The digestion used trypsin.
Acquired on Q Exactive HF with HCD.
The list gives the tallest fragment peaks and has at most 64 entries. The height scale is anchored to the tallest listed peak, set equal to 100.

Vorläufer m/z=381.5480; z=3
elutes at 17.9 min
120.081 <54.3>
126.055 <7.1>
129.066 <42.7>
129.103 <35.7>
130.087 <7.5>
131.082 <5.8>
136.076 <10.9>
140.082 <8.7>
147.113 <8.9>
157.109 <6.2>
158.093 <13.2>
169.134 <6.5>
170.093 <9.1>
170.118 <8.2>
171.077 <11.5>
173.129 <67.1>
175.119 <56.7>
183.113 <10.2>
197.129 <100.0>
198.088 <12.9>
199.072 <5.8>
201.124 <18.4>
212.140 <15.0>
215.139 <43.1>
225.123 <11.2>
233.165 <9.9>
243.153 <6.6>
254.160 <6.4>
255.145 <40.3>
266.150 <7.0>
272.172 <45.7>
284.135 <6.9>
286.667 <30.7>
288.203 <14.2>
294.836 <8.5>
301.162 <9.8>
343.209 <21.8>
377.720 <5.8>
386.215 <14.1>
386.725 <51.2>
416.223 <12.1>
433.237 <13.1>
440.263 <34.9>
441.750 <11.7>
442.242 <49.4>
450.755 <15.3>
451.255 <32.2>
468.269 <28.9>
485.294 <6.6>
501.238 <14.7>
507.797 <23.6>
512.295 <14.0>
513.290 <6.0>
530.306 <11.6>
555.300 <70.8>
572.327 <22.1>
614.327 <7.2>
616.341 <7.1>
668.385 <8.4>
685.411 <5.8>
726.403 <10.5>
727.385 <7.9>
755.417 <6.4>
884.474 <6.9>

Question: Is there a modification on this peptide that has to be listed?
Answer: None.

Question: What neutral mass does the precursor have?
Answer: Result 1141.622 Da; calc: (m/z − 1.00728) × 3.

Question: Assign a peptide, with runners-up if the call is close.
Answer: EIQSLSGRPR
Confidence: very high, 99%

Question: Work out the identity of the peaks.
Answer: {"y1-H2O+": 157.109, "y1-NH3+": 158.093, "SL-CO internal": 173.129, "y1+": 175.119, "SL-H2O internal": 183.113, "SL internal": 201.124, "a2+": 215.139, "b2-H2O+": 225.123, "y4++": 243.153, "y2-H2O+": 254.160, "y2-NH3+": 255.145, "y2+": 272.172, "y5++": 286.667, "SGR internal": 301.162, "y6++": 343.209, "y7-H2O++": 377.720, "y7++": 386.725, "y8-H2O++": 441.750, "y8-NH3++": 442.242, "y8++": 450.755, "y4-NH3+": 468.269, "y4+": 485.294, "y5-NH3+": 555.300, "y5+": 572.327, "y6-NH3+": 668.385, "y6+": 685.411, "y7-NH3+": 755.417}

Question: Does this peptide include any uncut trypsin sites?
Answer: No missed cleavages.

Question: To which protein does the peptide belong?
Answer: CREB-regulated transcription coactivator 3 (CRTC3, Q6UUV7), residues 233 to 242.

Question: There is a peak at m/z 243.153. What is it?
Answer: The ion y4++ gives the peak at m/z 243.153; it corresponds to the last 4 residues (GRPR), charge 2+.